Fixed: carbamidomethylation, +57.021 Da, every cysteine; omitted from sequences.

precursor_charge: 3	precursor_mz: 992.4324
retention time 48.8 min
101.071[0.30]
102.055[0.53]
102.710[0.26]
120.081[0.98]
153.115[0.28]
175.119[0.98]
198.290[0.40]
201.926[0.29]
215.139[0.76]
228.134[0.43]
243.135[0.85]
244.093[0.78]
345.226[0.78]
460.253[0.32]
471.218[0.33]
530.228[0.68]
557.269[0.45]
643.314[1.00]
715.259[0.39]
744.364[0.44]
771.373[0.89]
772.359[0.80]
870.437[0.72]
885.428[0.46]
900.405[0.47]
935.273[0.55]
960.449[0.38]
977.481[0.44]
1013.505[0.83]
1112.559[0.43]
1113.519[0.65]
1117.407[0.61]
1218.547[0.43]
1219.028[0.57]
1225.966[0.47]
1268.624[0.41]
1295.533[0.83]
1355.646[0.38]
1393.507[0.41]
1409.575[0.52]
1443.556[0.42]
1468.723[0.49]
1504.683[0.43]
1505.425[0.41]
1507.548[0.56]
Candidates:
#1 IEPGDM(+15.99)LLQVNEINFENM(+15.99)S(+79.97)NDDAVR (confidence 95%)
Monoisotopic mass: 2974.2726 Da | Error: +0.9 ppm | Intensity explained: 66% | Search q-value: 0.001 | Organism: Homo sapiens | Neutral mass: 2974.275 Da | Order not shown by the fragments: I1-E2, P3-L7, N11-E12, F15-E16, N17-D21, A23-V24
What each peak is:
m/z 101.071: imm. Q
m/z 102.055: imm. E
m/z 120.081: imm. F
m/z 175.119: y1+
m/z 215.139: a2+
m/z 228.134: int. QV
m/z 243.135: b2+
m/z 244.093: int. NE
m/z 345.226: y3+
m/z 460.253: y4+
m/z 471.218: int. QVNE
m/z 530.228: int. PGDM(+15.99)L
m/z 557.269: y5-H2O+
m/z 643.314: int. PGDM(+15.99)LL
m/z 744.364: a7+
m/z 772.359: b7+
m/z 885.428: b8+
m/z 1013.505: b9+
m/z 1112.559: b10+
m/z 1117.407: y9+
m/z 1295.533: y11-H3PO4+
m/z 1355.646: b12+
m/z 1393.507: y11+
m/z 1409.575: y12-H3PO4+
m/z 1443.556: y12-CH4SO+
m/z 1468.723: b13+
m/z 1507.548: y12+

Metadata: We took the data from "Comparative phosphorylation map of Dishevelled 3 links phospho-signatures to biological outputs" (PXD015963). Origin (species): Homo sapiens. Recorded for this sample: strain: HEK293T; material: cells, anti-FLAG immunoprecipitate (DVL3 gel band); genotype: FLAG-DVL3 overexpression; treatment: Aurora A co-expression; extract: TiO2 phosphopeptide enrichment. Digestion: trypsin. Setup: LTQ Orbitrap Elite, HCD.